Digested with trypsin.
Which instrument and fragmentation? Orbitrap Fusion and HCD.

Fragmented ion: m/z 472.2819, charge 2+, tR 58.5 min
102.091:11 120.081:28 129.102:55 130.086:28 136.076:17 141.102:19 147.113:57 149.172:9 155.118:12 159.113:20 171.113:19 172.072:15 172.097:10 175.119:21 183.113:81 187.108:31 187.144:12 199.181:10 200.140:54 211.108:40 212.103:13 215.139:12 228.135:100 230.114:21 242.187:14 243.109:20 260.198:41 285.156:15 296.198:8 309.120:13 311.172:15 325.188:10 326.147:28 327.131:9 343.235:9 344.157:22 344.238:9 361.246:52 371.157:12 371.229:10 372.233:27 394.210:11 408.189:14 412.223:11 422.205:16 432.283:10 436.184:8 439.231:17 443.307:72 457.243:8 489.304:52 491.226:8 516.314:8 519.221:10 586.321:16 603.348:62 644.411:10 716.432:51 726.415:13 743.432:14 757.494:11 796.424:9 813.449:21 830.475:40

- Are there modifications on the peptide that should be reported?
  None.

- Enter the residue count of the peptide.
  9 residues in total.

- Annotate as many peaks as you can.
  147.113	y1
260.198	y2
361.246	y3
432.283	y4
489.304	y5
603.348	y6
716.432	y7
830.475	y8
228.135	b2
129.102	y1-H2O
130.086	y1-NH3
242.187	y2-H2O
343.235	y3-H2O
586.321	y6-NH3
813.449	y8-NH3
211.108	b2-NH3
200.140	a2
172.072	internal-NG
187.144	internal-TL-CO
212.103	internal-GAT-H2O
215.139	internal-TL
230.114	internal-GAT
243.109	internal-NGA
285.156	internal-LNG
344.157	internal-NGAT

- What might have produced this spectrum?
  INLNGATLK
Estimated confidence: 99%
Lower-ranked matches: none